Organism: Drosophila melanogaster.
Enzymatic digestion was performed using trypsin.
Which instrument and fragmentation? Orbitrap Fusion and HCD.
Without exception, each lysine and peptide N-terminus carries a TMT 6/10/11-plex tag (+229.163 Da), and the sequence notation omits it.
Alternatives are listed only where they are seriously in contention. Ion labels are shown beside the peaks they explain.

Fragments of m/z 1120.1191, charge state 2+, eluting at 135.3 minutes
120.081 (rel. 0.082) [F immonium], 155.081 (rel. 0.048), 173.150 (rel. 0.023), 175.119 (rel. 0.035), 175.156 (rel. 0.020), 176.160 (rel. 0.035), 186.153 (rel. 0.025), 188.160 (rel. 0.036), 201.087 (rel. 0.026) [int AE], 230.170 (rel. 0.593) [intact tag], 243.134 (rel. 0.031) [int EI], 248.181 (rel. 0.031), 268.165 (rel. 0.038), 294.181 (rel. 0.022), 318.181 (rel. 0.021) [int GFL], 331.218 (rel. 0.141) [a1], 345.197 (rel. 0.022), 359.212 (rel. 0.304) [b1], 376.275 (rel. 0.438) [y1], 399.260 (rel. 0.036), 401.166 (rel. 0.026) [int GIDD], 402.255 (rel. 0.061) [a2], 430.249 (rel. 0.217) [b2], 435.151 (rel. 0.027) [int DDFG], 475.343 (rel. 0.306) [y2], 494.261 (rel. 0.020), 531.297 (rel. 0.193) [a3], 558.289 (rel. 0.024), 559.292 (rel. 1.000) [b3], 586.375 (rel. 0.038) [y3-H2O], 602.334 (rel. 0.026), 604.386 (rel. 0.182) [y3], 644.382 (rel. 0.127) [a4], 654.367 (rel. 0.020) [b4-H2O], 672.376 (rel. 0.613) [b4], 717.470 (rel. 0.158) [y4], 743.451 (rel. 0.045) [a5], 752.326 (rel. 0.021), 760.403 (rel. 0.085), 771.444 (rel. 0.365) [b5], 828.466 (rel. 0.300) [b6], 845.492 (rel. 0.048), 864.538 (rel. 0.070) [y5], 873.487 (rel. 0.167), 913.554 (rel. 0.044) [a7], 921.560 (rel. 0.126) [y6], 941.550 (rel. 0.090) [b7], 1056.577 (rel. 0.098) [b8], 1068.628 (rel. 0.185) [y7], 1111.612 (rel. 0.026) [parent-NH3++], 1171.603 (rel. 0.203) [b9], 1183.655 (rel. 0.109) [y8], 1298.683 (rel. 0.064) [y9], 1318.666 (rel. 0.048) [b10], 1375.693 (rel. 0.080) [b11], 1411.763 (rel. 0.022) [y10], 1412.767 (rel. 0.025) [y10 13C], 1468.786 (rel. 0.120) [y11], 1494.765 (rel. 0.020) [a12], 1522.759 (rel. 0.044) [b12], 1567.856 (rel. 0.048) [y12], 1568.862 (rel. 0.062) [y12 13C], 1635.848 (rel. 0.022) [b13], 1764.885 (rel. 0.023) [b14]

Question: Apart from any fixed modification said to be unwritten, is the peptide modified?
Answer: No, there is none to report.

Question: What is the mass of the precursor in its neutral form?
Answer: 2238.224 Da, calculated as (m/z − 1.00728) × 2.

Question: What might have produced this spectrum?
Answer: EAEIVGIDDFGFLEVK [0.99]

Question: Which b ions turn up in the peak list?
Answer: b1, b2, b3, b4, b5, b6, b7, b8, b9, b10, b11, b12, b13 and b14.

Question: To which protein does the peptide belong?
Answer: Holocarboxylase synthetase, isoform C (Hcs, A0A0B4LGM5), residues 1004 to 1019.

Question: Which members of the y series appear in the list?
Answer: y1, y2, y3, y4, y5, y6, y7, y8, y9, y10, y11 and y12.